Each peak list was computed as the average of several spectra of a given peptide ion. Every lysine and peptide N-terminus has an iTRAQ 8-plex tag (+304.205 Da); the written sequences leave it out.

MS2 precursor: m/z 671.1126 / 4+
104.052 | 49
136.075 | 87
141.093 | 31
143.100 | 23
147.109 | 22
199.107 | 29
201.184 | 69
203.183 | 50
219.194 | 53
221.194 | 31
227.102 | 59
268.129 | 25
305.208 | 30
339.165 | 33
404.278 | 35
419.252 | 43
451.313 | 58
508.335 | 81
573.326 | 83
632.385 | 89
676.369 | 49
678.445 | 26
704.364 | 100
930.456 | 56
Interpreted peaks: immonium M 104.052, int(TP) 199.107, int(PE) 227.102, whole tag 305.208, b2 419.252, y1 451.313, y2 508.335, b4 573.326, a5 676.369, y4 678.445, b5 704.364, b7 930.456
Candidate peptides:
#1 GGPGMPEMLTPTSAIMGAGLGK (confidence 0.90)
PTMs: only the fixed ones | Formula: C102[13C]14H197N29[15N]2O34S3 | Cleavages seen: 7 of 21 | Order not shown by the fragments: G1-G2, P3-G4, P6-E7, M8-A18, G19-L20

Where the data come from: This sample is of Arabidopsis thaliana origin. Fragmentation used: HCD.